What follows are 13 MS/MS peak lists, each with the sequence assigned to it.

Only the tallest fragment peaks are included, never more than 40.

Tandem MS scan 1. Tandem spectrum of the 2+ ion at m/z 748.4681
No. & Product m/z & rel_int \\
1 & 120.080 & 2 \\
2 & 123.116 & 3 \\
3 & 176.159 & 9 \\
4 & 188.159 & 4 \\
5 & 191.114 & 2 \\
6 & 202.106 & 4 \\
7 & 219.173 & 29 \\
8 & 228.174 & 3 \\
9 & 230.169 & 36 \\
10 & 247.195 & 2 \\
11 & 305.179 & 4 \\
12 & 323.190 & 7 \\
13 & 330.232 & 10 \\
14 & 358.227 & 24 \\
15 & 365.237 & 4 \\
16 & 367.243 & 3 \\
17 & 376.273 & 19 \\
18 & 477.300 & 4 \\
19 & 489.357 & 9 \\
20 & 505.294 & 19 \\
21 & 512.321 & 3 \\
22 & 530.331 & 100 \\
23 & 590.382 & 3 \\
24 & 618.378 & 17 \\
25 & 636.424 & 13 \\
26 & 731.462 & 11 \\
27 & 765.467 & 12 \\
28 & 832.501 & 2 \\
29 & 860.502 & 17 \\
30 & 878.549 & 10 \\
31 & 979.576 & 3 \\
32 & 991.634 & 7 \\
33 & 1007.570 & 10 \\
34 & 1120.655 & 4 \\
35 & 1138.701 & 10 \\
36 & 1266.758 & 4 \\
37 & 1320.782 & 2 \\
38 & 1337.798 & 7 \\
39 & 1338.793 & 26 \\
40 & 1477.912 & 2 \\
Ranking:
1. [TMT6plex]-QFLLEFLK[TMT6plex] [0.99]
Formula: C68[13C]8H120N12[15N]2O16
Matched intensity: 52%
Protein's organism: Nematostella vectensis
Observed mass: 1494.922 Da
What each peak is: 230.169: tag ion | 358.227: b1+ | 376.273: y1+ | 505.294: b2+ | 618.378: b3+ | 860.502: b5+ | 636.424: y3+ | 765.467: y4+ | 731.462: b4+ | 1138.701: y7+ | 330.232: a1+ | 878.549: y5+ | 1007.570: b6+ | 489.357: y2+ | 991.634: y6+ | 477.300: a2+ | 1120.655: b7+ | 979.576: a6+ | 590.382: a3+ | 120.080: imm(F)

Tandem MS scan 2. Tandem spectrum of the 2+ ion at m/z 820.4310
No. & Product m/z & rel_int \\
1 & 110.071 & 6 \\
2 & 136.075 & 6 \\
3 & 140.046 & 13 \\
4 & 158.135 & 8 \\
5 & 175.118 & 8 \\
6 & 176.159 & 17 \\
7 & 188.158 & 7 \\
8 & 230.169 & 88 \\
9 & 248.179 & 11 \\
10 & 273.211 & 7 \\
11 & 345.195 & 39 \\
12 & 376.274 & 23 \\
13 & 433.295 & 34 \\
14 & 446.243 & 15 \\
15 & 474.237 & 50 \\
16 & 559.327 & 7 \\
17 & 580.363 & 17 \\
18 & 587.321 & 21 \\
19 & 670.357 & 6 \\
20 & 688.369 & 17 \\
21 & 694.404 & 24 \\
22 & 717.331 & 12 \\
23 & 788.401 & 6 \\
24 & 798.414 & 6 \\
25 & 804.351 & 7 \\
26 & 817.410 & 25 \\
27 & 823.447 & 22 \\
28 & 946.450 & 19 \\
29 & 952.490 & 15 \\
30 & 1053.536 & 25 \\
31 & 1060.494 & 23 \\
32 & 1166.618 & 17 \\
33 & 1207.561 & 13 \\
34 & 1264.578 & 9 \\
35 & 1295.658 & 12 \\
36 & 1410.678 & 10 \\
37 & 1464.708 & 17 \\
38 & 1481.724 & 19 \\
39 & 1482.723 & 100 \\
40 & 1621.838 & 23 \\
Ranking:
1. [TMT6plex]-DELTEENFGK[TMT6plex] [0.99]
Formula: C66[13C]8H116N14[15N]2O25
Matched intensity: 65%
Protein's organism: Nematostella vectensis
Observed mass: 1638.847 Da
What each peak is: 230.169: tag ion | 474.237: b2+ | 345.195: b1+ | 433.295: y2+ | 1053.536: y7+ | 817.410: b5+ | 694.404: y4+ | 376.274: y1+ | 1060.494: b7+ | 823.447: y5+ | 587.321: b3+ | 946.450: b6+ | 580.363: y3+ | 1166.618: y8+ | 688.369: b4+ | 446.243: a2+ | 952.490: y6+ | 1207.561: b8+ | 1295.658: y9+ | 1264.578: b9+ | 559.327: a3+ | 670.357: b4-H2O+

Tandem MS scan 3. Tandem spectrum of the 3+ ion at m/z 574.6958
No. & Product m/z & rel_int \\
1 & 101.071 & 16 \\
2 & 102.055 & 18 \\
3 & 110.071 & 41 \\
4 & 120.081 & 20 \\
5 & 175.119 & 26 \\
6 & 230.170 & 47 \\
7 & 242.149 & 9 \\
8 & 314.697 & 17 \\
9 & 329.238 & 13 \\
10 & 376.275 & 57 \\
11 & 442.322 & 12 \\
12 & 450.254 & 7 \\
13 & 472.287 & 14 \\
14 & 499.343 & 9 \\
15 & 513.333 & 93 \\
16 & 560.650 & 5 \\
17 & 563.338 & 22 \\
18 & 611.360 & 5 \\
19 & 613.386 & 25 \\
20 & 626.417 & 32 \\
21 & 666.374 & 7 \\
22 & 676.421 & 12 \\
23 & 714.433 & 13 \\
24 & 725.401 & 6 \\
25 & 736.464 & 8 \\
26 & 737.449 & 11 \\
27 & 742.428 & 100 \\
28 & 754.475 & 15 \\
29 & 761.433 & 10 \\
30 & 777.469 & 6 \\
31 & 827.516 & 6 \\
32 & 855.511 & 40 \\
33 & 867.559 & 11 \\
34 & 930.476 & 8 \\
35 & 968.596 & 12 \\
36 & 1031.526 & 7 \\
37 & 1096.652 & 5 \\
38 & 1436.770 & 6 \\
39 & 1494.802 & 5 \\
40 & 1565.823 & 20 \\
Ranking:
1. [TMT6plex]-VLGNEIIQLHK[TMT6plex] [0.99]
Formula: C73[13C]8H138N18[15N]2O20
Matched intensity: 75%
Protein's organism: Nematostella vectensis
Observed mass: 1721.066 Da
What each peak is: 742.428: b5+ | 513.333: y2+ | 376.275: y1+ | 230.170: tag ion | 110.071: imm(H) | 855.511: b6+ | 626.417: y3+ | 613.386: b4+ | 102.055: imm(E) | 101.071: imm(Q) | 754.475: y4+ | 714.433: a5+ | 329.238: b1+ | 968.596: b7+ | 442.322: b2+ | 737.449: y4-NH3+ | 867.559: y5+ | 499.343: b3+ | 242.149: int(IQ) | 736.464: y4-H2O+ | 725.401: b5-NH3+ | 827.516: a6+ | 1096.652: b8+

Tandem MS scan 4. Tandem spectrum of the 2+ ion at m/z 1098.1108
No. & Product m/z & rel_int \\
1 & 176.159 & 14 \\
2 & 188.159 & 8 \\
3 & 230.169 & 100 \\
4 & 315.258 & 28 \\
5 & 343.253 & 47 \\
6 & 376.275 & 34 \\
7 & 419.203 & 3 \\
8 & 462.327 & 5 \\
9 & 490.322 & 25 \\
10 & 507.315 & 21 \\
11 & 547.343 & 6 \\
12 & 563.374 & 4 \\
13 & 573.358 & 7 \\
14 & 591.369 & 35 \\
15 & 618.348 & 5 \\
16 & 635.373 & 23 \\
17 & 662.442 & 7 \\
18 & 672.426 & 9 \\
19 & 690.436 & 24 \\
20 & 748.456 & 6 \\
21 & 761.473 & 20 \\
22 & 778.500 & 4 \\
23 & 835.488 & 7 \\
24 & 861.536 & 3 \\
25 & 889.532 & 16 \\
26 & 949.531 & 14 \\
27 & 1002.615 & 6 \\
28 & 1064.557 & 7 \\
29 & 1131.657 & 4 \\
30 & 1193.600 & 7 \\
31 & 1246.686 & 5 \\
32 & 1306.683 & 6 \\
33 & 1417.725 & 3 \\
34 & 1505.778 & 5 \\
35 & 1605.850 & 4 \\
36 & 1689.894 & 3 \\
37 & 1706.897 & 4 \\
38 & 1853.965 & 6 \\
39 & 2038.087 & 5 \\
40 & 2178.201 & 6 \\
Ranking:
1. [TMT6plex]-IFTVAQLEDNSIQMK[TMT6plex] [0.99]
Formula: C92[13C]8H165N21[15N]2O29S
Matched intensity: 89%
Protein's organism: Nematostella vectensis
Observed mass: 2194.207 Da
What each peak is: 230.169: tag ion | 343.253: b1+ | 591.369: b3+ | 376.275: y1+ | 315.258: a1+ | 490.322: b2+ | 690.436: b4+ | 635.373: y3+ | 507.315: y2+ | 761.473: b5+ | 889.532: b6+ | 949.531: y6+ | 672.426: b4-H2O+ | 662.442: a4+ | 573.358: b3-H2O+ | 1193.600: y8+ | 1064.557: y7+ | 835.488: y5+ | 748.456: y4+ | 1002.615: b7+ | 1306.683: y9+ | 1505.778: y11+ | 618.348: y3-NH3+ | 462.327: a2+ | 1246.686: b9+ | 563.374: a3+ | 1131.657: b8+ | 1417.725: y10-NH3+ | 861.536: a6+

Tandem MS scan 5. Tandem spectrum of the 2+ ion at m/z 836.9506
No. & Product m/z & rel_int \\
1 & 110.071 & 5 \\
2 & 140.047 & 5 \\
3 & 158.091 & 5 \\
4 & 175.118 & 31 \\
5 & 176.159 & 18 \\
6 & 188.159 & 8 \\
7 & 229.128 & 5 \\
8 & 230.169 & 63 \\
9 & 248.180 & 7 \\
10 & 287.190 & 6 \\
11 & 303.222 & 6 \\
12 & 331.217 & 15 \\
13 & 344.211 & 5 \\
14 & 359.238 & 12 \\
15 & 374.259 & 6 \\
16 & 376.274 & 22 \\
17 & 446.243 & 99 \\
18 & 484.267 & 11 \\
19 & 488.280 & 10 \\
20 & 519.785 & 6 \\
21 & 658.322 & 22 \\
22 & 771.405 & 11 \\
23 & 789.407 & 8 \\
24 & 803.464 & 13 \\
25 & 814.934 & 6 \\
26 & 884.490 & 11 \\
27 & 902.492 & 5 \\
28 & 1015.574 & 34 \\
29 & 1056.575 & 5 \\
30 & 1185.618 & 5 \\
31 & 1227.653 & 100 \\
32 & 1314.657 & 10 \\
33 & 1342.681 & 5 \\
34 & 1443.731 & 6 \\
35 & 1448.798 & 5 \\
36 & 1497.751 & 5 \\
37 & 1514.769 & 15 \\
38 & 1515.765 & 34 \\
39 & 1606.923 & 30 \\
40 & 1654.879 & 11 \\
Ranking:
1. [TMT6plex]-TDPDLLTAEEIAR [0.99]
Formula: C69[13C]4H122N17[15N]O26
Matched intensity: 67%
Protein's organism: Nematostella vectensis
Observed mass: 1671.887 Da
What each peak is: 1227.653: y11+ | 446.243: b2+ | 230.169: tag ion | 1015.574: y9+ | 175.118: y1+ | 658.322: b4+ | 331.217: b1+ | 359.238: y3+ | 771.405: b5+ | 884.490: b6+ | 1314.657: b10+ | 488.280: y4+ | 789.407: y7+ | 303.222: a1+ | 1185.618: b9+ | 902.492: y8+ | 1056.575: b8+ | 158.091: y1-NH3+ | 1342.681: y12+ | 229.128: y2-NH3+

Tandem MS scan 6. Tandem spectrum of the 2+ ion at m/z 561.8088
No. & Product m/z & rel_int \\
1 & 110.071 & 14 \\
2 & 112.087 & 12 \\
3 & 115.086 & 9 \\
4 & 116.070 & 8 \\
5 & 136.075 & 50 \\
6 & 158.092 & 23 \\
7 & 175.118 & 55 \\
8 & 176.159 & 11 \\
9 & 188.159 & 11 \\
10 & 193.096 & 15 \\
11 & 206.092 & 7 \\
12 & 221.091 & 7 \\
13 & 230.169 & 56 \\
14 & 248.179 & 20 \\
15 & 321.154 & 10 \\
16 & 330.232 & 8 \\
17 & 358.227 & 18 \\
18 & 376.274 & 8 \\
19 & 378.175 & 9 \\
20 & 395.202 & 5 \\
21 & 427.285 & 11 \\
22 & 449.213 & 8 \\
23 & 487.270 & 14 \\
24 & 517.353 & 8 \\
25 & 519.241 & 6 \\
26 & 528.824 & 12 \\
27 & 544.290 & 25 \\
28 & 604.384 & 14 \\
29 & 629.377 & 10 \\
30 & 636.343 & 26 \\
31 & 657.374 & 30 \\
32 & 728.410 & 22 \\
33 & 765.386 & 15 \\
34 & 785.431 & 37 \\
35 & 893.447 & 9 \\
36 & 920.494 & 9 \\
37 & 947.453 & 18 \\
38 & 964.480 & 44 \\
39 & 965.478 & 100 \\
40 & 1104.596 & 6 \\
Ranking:
1. [TMT6plex]-QEGLAGYR [0.99]
Formula: C46[13C]4H80N13[15N]O15
Matched intensity: 58%
Protein's organism: Nematostella vectensis
Observed mass: 1121.603 Da
What each peak is: 230.169: tag ion | 175.118: y1+ | 136.075: imm(Y) | 785.431: b6+ | 657.374: b4+ | 636.343: y6+ | 544.290: b3+ | 158.092: y1-NH3+ | 728.410: b5+ | 358.227: b1+ | 193.096: int(GY-CO) | 765.386: y7+ | 487.270: b2+ | 112.087: imm(R-NH3) | 629.377: a4+ | 321.154: y2-NH3+ | 378.175: y3-NH3+ | 449.213: y4-NH3+ | 330.232: a1+ | 221.091: int(GY) | 395.202: y3+

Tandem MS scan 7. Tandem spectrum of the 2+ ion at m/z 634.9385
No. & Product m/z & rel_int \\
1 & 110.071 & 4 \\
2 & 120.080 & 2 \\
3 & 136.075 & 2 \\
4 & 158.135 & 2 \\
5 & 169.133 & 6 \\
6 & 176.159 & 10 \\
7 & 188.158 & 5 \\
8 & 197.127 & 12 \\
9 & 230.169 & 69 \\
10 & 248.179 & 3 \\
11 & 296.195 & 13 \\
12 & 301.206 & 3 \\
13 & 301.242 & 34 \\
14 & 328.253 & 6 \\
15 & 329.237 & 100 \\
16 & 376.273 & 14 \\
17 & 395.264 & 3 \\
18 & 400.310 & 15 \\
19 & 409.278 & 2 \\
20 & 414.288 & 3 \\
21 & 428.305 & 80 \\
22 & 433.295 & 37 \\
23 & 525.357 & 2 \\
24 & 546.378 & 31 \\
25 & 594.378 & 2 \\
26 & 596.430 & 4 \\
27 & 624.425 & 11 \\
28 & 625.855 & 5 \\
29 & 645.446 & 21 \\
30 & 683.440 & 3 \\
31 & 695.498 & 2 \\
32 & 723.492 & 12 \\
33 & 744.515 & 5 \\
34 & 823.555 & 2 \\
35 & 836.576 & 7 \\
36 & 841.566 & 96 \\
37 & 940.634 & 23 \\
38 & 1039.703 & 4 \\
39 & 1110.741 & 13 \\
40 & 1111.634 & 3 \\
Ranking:
1. [TMT6plex]-VVPVVIGK[TMT6plex] [0.99]
Formula: C55[13C]8H111N11[15N]2O13
Matched intensity: 90%
Protein's organism: Nematostella vectensis
Observed mass: 1267.862 Da
What each peak is: 329.237: b1+ | 841.566: y6+ | 428.305: b2+ | 230.169: tag ion | 433.295: y2+ | 301.242: a1+ | 546.378: y3+ | 940.634: y7+ | 645.446: y4+ | 400.310: a2+ | 376.273: y1+ | 296.195: int(VPV) | 723.492: b5+ | 197.127: int(VP) | 624.425: b4+ | 836.576: b6+ | 169.133: int(VP-CO) | 744.515: y5+ | 596.430: a4+ | 395.264: int(VPVV) | 695.498: a5+ | 525.357: b3+ | 409.278: int(PVVI)

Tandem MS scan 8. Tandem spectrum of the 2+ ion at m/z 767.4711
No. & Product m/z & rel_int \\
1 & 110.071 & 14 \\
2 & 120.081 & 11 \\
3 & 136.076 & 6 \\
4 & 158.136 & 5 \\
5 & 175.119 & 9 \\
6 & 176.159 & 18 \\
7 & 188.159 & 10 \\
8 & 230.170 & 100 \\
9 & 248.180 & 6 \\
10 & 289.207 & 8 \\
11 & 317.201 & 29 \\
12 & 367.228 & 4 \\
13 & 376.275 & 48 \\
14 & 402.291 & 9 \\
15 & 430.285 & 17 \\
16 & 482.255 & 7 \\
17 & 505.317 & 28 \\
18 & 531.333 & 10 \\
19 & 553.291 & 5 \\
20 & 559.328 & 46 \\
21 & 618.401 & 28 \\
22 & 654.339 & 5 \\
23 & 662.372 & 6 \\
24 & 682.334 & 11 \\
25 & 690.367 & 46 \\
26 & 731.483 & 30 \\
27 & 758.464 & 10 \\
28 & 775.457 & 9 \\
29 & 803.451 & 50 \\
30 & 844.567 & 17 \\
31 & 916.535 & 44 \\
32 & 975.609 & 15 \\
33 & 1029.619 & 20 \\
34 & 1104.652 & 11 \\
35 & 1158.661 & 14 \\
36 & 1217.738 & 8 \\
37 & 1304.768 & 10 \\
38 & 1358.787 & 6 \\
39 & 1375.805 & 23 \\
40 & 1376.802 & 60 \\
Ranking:
1. [TMT6plex]-SLEMLLLEK[TMT6plex] [0.99]
Formula: C64[13C]8H126N12[15N]2O19S
Matched intensity: 74%
Observed mass: 1532.928 Da
What each peak is: 230.170: tag ion | 803.451: b5+ | 376.275: y1+ | 690.367: b4+ | 559.328: b3+ | 916.535: b6+ | 731.483: y4+ | 317.201: b1+ | 505.317: y2+ | 618.401: y3+ | 1029.619: b7+ | 844.567: y5+ | 430.285: b2+ | 975.609: y6+ | 1158.661: b8+ | 1104.652: y7+ | 758.464: precursor-H2O++ | 531.333: a3+ | 402.291: a2+ | 775.457: a5+ | 1217.738: y8+ | 289.207: a1+ | 662.372: a4+

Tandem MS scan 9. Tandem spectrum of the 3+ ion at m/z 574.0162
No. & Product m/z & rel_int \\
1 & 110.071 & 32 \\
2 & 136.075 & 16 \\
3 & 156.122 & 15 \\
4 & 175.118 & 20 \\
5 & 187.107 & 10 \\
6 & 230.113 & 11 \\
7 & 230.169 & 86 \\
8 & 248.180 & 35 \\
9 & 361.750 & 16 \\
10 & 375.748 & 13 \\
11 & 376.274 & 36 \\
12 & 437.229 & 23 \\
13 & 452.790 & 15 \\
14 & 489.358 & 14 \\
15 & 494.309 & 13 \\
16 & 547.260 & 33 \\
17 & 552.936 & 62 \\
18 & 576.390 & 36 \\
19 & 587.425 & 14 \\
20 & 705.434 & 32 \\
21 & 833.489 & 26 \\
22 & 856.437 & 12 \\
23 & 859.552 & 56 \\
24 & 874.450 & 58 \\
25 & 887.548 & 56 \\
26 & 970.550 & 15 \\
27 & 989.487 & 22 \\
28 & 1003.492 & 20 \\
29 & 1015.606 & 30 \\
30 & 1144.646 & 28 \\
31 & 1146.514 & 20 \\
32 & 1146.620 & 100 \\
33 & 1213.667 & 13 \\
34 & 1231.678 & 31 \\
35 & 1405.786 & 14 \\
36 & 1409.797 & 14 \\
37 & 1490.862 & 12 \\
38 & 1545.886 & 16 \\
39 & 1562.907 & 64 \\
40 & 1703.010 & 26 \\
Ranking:
1. [TMT6plex]-K[TMT6plex]YHQESIK[TMT6plex] [0.99]
Formula: C70[13C]12H133N16[15N]3O20
Matched intensity: 46%
Protein's organism: Nematostella vectensis
Observed mass: 1719.027 Da
What each peak is: 230.169: tag ion | 859.552: a3+ | 887.548: b3+ | 376.274: y1+ | 576.390: y3+ | 110.071: imm(H) | 705.434: y4+ | 1231.678: b6+ | 1015.606: b4+ | 1144.646: b5+ | 833.489: y5+ | 136.075: imm(Y) | 970.550: y6+ | 587.425: b1+ | 489.358: y2+ | 1213.667: b6-H2O+ | 375.748: b2++

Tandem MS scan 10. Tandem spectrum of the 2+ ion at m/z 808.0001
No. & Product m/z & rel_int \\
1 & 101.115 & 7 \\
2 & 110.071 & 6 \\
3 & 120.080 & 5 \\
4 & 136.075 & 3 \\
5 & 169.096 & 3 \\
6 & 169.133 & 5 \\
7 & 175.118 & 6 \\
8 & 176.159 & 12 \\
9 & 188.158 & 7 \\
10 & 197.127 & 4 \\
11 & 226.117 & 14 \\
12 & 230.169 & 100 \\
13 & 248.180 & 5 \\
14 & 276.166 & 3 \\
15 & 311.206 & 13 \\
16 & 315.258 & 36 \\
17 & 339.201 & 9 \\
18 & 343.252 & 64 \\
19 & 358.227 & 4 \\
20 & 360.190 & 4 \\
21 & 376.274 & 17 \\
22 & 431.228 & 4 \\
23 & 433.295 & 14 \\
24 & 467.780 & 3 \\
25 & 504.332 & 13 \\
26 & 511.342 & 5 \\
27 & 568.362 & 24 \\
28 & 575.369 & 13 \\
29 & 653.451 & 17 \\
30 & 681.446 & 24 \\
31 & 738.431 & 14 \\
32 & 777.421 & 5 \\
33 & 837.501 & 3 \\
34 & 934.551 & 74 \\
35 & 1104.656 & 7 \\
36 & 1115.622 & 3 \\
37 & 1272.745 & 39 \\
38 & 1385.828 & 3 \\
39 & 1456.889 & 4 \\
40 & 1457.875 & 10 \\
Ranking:
1. [TMT6plex]-LPAGIPVYAAGK[TMT6plex] [0.99]
Formula: C71[13C]8H129N15[15N]2O18
Matched intensity: 84%
Protein's organism: Nematostella vectensis
Observed mass: 1613.986 Da
What each peak is: 230.169: tag ion | 934.551: y7+ | 343.252: b1+ | 1272.745: y11+ | 315.258: a1+ | 681.446: b5+ | 568.362: b4+ | 376.274: y1+ | 653.451: a5+ | 433.295: y2+ | 738.431: y5+ | 226.117: int(PAG) | 504.332: y3+ | 575.369: y4+ | 339.201: int(PAGI) | 1104.656: y9+ | 511.342: b3+ | 169.133: int(PV-CO) | 360.190: int(PVY) | 197.127: int(PV) | 431.228: int(PVYA) | 169.096: int(PA) | 467.780: y7++ | 837.501: y6+ | 136.075: imm(Y)

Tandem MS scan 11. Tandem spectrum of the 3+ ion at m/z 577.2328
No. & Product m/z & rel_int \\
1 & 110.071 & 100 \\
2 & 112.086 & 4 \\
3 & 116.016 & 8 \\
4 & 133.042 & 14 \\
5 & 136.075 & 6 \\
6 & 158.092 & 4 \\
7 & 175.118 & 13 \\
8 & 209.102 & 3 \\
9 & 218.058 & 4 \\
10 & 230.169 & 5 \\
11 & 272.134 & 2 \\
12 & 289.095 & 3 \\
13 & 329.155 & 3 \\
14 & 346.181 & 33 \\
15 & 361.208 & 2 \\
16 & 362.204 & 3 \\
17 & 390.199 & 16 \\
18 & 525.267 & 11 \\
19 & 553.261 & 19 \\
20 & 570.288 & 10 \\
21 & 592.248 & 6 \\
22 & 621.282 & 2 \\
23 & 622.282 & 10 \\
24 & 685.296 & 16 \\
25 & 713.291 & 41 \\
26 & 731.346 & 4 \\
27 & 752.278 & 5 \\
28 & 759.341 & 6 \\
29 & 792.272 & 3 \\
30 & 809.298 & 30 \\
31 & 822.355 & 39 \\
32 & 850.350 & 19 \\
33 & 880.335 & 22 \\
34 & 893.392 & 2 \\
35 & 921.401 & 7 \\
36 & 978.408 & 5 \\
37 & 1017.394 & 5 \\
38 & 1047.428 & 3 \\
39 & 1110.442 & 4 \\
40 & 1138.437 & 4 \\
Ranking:
1. [TMT6plex]-C[Carbamidomethyl]YC[Carbamidomethyl]HAGC[Carbamidomethyl]MDGNR [0.99]
Formula: C64[13C]4H105N22[15N]O22S4
Matched intensity: 89%
Protein's organism: Nematostella vectensis
Observed mass: 1728.677 Da
What each peak is: 110.071: imm(H) | 713.291: b3+ | 822.355: a4+ | 346.181: y3+ | 809.298: y7+ | 880.335: y8+ | 850.350: b4+ | 553.261: b2+ | 685.296: a3+ | 390.199: b1+ | 133.042: imm(C(cam)) | 175.118: y1+ | 525.267: a2+ | 592.248: y5+ | 136.075: imm(Y) | 978.408: b6+ | 1017.394: y9+ | 752.278: y6+ | 230.169: tag ion | 1110.442: a7+ | 112.086: imm(R-NH3) | 1138.437: b7+ | 218.058: int(GC[Carbamidomethyl]) | 158.092: y1-NH3+ | 329.155: y3-NH3+ | 209.102: int(HA) | 362.204: a1+ | 289.095: int(AGC[Carbamidomethyl]) | 792.272: y7-NH3+ | 272.134: y2-NH3+

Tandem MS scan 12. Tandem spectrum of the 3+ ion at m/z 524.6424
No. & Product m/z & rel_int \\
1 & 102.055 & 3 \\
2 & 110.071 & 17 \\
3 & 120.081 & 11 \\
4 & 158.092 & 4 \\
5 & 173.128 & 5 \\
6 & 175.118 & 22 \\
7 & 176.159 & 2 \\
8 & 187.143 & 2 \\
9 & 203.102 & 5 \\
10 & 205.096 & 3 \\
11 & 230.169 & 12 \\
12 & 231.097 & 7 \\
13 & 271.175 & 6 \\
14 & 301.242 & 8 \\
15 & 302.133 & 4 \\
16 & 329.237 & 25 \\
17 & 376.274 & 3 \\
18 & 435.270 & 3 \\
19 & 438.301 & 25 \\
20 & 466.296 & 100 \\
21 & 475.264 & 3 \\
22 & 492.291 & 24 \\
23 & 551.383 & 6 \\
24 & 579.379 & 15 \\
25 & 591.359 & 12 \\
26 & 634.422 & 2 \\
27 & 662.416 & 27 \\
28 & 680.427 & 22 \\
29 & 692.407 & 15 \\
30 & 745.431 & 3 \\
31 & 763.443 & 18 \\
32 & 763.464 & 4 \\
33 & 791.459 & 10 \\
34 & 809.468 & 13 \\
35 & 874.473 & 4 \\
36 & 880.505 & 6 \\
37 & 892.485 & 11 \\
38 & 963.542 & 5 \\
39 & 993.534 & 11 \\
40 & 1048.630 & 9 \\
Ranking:
1. [TMT6plex]-VHITEATVGFLR [0.99]
Formula: C69[13C]4H119N18[15N]O19
Matched intensity: 94%
Protein's organism: Nematostella vectensis
Observed mass: 1570.905 Da
What each peak is: 466.296: b2+ | 662.416: b4-H2O+ | 329.237: b1+ | 438.301: a2+ | 492.291: y4+ | 175.118: y1+ | 680.427: b4+ | 763.443: y7+ | 110.071: imm(H) | 579.379: b3+ | 692.407: y6+ | 809.468: b5+ | 230.169: tag ion | 591.359: y5+ | 993.534: y9+ | 120.081: imm(F) | 892.485: y8+ | 791.459: b5-H2O+ | 301.242: a1+ | 231.097: int(TE) | 880.505: b6+ | 551.383: a3+ | 271.175: y2-NH3+ | 963.542: b7-H2O+ | 203.102: int(TE-CO) | 302.133: int(TEA) | 874.473: y8-H2O+ | 158.092: y1-NH3+ | 102.055: imm(E) | 475.264: y4-NH3+ | 205.096: int(GF) | 745.431: y7-H2O+ | 435.270: y3+

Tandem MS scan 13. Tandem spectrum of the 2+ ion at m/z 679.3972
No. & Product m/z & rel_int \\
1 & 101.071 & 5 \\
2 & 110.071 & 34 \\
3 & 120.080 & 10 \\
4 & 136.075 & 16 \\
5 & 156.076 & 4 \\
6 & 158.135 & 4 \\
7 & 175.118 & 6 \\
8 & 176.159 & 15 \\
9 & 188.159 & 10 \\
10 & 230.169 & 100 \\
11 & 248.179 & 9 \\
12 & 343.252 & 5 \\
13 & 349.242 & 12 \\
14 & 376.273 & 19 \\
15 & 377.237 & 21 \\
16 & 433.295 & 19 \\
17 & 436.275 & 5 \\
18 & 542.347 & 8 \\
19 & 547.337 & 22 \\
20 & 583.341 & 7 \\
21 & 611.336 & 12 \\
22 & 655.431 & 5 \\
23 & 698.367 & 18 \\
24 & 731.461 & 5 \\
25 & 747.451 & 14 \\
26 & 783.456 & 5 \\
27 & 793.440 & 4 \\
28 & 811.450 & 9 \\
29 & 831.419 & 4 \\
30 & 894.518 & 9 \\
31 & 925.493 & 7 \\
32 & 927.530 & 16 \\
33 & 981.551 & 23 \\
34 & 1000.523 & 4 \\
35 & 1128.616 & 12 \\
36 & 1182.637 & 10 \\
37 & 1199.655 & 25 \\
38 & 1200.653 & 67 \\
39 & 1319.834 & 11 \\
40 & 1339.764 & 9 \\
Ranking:
1. [TMT6plex]-FSFSINGK[TMT6plex] [0.99]
Formula: C58[13C]8H102N12[15N]2O16
Matched intensity: 53%
Protein's organism: Nematostella vectensis
Observed mass: 1356.780 Da
What each peak is: 230.169: tag ion | 981.551: y7+ | 547.337: y3+ | 377.237: b1+ | 376.273: y1+ | 433.295: y2+ | 698.367: b4+ | 747.451: y5+ | 611.336: b3+ | 349.242: a1+ | 120.080: imm(F) | 894.518: y6+ | 811.450: b5+ | 925.493: b6+ | 583.341: a3+ | 436.275: a2+ | 783.456: a5+ | 793.440: b5-H2O+

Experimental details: organism=Nematostella vectensis. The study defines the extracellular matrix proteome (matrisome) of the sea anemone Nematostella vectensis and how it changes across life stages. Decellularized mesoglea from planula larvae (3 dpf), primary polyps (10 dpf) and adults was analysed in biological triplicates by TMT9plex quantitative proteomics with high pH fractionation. For digestion, trypsin was used. Spectra were acquired on Q Exactive.